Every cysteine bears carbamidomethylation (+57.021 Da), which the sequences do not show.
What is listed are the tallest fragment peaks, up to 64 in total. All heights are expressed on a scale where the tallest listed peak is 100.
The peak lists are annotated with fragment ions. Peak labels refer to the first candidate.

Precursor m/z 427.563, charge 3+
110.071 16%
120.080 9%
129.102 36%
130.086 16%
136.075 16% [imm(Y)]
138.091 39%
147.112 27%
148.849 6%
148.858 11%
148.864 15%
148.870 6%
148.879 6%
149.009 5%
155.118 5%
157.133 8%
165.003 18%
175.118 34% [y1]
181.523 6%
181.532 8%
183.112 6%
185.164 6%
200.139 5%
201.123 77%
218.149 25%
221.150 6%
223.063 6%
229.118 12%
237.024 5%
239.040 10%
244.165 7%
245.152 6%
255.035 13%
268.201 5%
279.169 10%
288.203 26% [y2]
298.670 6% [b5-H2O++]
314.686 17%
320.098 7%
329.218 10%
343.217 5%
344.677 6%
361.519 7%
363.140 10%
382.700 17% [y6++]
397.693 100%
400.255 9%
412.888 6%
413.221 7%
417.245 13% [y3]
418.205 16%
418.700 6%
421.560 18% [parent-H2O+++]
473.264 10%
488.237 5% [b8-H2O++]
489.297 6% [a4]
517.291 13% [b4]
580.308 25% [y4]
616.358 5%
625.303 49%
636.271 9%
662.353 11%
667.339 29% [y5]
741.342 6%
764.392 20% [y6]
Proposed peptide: RKMTPSYEIR [99%]
Mods: none
Elemental formula: C55H93N17O16S
Bonds covered: 6 of 9
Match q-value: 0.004
From protein: ATP-dependent RNA helicase A (DHX9, Q08211)
Position in protein: 15-24
Organism: Homo sapiens

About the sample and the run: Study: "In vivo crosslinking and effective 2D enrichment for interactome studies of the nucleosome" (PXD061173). Biological source: Homo sapiens. Sample details: strain: K562; material: whole cells; treatment: in vivo crosslinking with DSBSO; dose: 2 mM DSBSO; extract: DBCO bead affinity enrichment of crosslinked peptides, size exclusion fractionation; fraction: SEC fraction 10. Proteins were digested with trypsin. Acquired on Orbitrap Eclipse with HCD.